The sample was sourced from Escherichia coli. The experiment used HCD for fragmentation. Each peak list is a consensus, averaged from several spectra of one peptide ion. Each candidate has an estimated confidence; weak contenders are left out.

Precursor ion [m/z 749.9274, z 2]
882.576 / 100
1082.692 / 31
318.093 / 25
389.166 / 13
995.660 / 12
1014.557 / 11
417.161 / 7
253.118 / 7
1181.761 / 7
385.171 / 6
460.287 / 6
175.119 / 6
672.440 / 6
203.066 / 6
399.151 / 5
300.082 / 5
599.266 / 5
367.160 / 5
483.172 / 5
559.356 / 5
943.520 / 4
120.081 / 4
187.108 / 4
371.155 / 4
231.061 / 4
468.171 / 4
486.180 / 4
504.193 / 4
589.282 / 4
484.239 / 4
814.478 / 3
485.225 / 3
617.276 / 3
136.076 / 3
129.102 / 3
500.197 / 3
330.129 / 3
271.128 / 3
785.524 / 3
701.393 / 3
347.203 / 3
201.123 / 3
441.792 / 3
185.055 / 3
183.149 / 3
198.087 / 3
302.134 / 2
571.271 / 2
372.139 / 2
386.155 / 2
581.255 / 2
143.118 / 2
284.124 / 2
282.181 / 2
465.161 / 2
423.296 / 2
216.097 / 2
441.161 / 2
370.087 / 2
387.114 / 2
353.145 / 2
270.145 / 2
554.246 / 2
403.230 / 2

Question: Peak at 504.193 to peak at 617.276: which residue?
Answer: The interval measures 113.083 and matches leucine or isoleucine (L/I), residue mass 113.084.

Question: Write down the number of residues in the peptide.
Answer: The peptide has 14 residues.

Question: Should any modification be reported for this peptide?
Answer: Yes, this peptide has deamidation on N2.

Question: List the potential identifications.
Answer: SN(deam)DVSLPILVLTAR
Assignment confidence: 99%

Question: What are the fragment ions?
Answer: y8 = 882.576; y10 = 1082.692; b3 = 318.093; a4 = 389.166; y9 = 995.660; b4 = 417.161; y11 = 1181.761; y4 = 460.287; y1 = 175.119; y6 = 672.440; b2 = 203.066; b4-H2O = 399.151; b3-H2O = 300.082; b6-H2O = 599.266; y5 = 559.356; int. VS = 187.108; int. N(deam)D = 231.061; b5-H2O = 486.180; b5 = 504.193; a6 = 589.282; b6 = 617.276; int. N(deam)DV = 330.129; y7 = 785.524; y3 = 347.203; int. SL = 201.123; y8^2 = 441.792; b2-H2O = 185.055; int. DVS = 302.134; int. DVS-H2O = 284.124; int. PILV = 423.296

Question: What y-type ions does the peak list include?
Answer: y1, y3, y4, y5, y6, y7, y8, y9, y10 and y11.

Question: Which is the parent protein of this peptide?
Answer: Transcriptional regulatory protein PhoP (phoP, P23836), residues 68 to 81.

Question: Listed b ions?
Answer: b2, b3, b4, b5 and b6.